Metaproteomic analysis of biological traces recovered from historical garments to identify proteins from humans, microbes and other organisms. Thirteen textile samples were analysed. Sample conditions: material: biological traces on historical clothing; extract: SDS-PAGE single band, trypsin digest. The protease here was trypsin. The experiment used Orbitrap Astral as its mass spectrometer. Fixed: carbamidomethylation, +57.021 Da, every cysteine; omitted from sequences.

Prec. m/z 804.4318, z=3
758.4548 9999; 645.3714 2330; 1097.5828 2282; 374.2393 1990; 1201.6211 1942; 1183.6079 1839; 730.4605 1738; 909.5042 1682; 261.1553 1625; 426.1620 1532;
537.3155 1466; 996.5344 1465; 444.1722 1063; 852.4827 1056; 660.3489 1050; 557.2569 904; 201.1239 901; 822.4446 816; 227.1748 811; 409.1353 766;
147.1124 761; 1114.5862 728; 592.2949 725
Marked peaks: 147.1124 -> y(1), 261.1553 -> y(2), 374.2393 -> y(3), 852.4827 -> y(7), 909.5042 -> y(8), 996.5344 -> y(9), 1097.5828 -> y(10), 645.3714 -> b(5), 758.4548 -> b(6), 1114.5862 -> b(10), 1201.6211 -> b(11), 1183.6079 -> b(11)-H2O, 730.4605 -> a(6), 201.1239 -> internal SI, 227.1748 -> internal LI, 444.1722 -> internal PSDGS, 557.2569 -> internal PSDGSI
Best candidate: RFEVLIPSDGSITSGYTTIINK
Confidence in the match: high
Modifications: none
Elemental formula: C108H175N27O35
Theoretical neutral mass: 2410.2744 Da
Error: -0.3 ppm
Backbone bonds with an ion: 11 of 21
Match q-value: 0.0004
Stretches of unproven order: R1-L5, P7-G10, Y16-I19